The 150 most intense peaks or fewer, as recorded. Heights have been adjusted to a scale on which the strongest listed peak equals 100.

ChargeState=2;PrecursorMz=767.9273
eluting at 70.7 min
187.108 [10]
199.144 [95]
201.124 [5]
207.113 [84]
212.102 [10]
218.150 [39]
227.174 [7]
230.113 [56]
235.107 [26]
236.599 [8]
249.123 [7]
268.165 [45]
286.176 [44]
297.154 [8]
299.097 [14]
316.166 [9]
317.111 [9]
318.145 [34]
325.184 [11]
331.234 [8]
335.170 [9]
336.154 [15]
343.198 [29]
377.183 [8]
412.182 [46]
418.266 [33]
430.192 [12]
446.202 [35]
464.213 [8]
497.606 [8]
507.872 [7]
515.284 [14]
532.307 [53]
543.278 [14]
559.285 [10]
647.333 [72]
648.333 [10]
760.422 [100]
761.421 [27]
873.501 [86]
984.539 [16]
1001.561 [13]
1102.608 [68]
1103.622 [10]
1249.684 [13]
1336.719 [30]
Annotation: 218.150 -> y2 | 331.234 -> y3 | 418.266 -> y4 | 532.307 -> y5 | 647.333 -> y6 | 760.422 -> y7 | 873.501 -> y8 | 1001.561 -> y9 | 1102.608 -> y10 | 1249.684 -> y11 | 1336.719 -> y12 | 199.144 -> b2 | 286.176 -> b3 | 201.124 -> y2-NH3 | 515.284 -> y5-NH3 | 984.539 -> y9-NH3 | 268.165 -> b3-H2O | 187.108 -> int. VS | 207.113 -> int. SF-CO | 212.102 -> int. TQ-H2O | 227.174 -> int. LI | 230.113 -> int. TQ | 235.107 -> int. SF | 249.123 -> int. FT | 299.097 -> int. DNS-H2O | 317.111 -> int. DNS | 318.145 -> int. SFT-H2O | 325.184 -> int. TQL-H2O | 336.154 -> int. SFT | 343.198 -> int. TQL | 377.183 -> int. FTQ | 430.192 -> int. IDNS | 464.213 -> int. SFTQ | 648.333 -> y6 isotope | 761.421 -> y7 isotope
Match: VVSFTQLIDNSIAK 99%
PTMs: none | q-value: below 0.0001 | Stretches of unproven order: A13-K14

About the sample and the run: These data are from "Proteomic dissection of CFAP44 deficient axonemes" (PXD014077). In terms of species, the sample is from Leishmania mexicana MHOM/GT/2001/U1103. Protein digestion was performed with trypsin. Acquisition: HCD on Q Exactive.